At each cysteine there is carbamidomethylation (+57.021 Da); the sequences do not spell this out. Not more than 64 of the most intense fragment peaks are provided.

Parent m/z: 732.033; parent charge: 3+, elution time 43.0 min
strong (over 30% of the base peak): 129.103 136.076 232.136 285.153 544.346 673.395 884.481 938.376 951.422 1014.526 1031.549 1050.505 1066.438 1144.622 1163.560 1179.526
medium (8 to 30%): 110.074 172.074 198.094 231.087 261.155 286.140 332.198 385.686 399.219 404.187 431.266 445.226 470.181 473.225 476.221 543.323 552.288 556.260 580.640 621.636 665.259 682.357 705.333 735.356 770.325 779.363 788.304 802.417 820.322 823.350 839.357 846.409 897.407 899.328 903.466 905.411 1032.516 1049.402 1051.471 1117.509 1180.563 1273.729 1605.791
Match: KQGGSQSS[Formyl]YVLQTEELVANK 30% / KQGGSQS[Formyl]SYVLQTEELVANK 30% / KQGGS[Formyl]QSSYVLQTEELVANK 25%
Neutral mass: 2193.077 Da
Labelled peaks, taking the likeliest candidate:
m/z 261.155: y2
m/z 332.198: y3
m/z 431.266: y4
m/z 544.346: y5
m/z 673.395: y6
m/z 802.417: y7
m/z 903.466: y8
m/z 1031.549: y9
m/z 1144.622: y10
m/z 951.422: b9
m/z 476.221: b9^2+
m/z 1050.505: b10
m/z 1163.560: b11
m/z 129.103: y1-H2O
m/z 1014.526: y9-NH3
m/z 473.225: int(TEEL)
m/z 136.076: imm Y

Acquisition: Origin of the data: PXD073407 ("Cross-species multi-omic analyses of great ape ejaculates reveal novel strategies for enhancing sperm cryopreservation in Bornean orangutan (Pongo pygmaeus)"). Species listed for the study: Pan troglodytes and Pongo pygmaeus. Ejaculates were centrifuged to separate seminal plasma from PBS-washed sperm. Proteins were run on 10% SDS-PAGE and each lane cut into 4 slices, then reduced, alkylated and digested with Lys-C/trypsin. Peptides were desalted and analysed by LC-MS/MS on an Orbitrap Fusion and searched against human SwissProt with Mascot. Sample conditions: material: seminal plasma. Digestion was done with trypsin. Tandem mass spectra were obtained on Orbitrap Fusion.